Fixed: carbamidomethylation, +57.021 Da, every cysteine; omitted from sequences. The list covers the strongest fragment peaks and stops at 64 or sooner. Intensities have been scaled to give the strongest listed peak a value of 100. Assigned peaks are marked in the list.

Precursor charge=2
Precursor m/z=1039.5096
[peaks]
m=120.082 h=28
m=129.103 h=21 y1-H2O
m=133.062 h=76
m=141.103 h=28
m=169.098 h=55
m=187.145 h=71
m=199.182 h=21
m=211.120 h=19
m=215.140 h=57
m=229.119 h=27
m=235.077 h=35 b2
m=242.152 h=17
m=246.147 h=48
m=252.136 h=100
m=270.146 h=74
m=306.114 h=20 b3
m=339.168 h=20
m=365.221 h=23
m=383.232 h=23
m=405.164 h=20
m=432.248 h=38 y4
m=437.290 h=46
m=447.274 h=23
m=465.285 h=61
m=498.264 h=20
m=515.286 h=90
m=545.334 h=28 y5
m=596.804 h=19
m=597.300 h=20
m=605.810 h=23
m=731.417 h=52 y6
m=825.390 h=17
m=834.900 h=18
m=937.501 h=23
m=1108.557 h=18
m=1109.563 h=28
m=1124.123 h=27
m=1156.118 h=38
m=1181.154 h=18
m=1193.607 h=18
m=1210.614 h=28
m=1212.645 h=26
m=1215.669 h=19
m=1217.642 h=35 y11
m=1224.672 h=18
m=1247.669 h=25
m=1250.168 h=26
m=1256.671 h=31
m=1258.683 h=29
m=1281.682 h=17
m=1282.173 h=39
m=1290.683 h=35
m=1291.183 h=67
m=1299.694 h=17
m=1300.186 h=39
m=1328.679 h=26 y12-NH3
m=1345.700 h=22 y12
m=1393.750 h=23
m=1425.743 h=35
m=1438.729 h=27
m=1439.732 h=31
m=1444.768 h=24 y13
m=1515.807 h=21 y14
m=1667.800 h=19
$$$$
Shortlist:
  M[+15.9949]SAEGAAVQGSGWVWLGLDK	90%
Chemical formula: C92H140N24O29S
Theoretical neutral mass: 2076.9939 Da
Cleavages seen: 9 of 19
Order taken from the database: M1-S2, E4-A6, G10-V14, G17-K20

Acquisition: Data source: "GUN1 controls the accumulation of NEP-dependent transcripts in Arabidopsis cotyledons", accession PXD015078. Organism: Arabidopsis thaliana. The sample: strain: Col-0; genotype: wild type; material: seedlings (cotyledons); treatment: lincomycin; time: 6 days after sowing; extract: soluble protein fraction. Proteolysis was carried out with trypsin. Instrument of acquisition: Q Exactive.